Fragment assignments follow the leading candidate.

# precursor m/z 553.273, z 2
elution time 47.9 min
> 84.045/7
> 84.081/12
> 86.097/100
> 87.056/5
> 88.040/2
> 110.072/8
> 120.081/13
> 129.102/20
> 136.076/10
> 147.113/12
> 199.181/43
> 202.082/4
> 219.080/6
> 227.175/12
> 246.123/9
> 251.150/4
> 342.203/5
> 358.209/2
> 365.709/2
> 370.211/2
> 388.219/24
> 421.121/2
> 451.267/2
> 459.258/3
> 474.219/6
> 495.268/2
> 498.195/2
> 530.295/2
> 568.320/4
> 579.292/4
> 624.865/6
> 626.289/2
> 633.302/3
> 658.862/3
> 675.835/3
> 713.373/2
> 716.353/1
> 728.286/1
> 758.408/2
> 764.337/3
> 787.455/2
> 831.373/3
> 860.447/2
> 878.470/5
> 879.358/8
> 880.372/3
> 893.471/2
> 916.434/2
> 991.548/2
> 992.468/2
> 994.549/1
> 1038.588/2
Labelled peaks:
- y(1), 147.113
- y(4), 388.219
- y(5), 459.258
- y(6), 530.295
- y(7), 633.302
- y(8), 764.337
- y(9), 879.358
- b(2), 227.175
- b(3), 342.203
- y(1)-H2O, 129.102
- y(4)-H2O, 370.211
- a(2), 199.181
- int(DMCA), 421.121
- immonium K-NH3, 84.081
- immonium L/I, 86.097
- immonium D, 88.040
Shortlist:
- ILDMCAAPGSK 99%
Chemical formula: C46H80N12O15S2
Calculated monoisotopic mass: 1104.5308 Da
From protein: RNA cytosine C(5)-methyltransferase NSUN2 (Nsun2, Q1HFZ0)
Residues: 180-190
Precursor neutral mass: 1104.531 Da

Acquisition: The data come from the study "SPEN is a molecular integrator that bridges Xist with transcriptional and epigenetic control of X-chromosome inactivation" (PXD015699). Material from Mus musculus was analysed. Experimental condition: material: nuclear extract; extract: GFP-trap immunoprecipitate. Protease for the digest: trypsin. The spectra come from Q Exactive HF-X, and fragmentation was by HCD.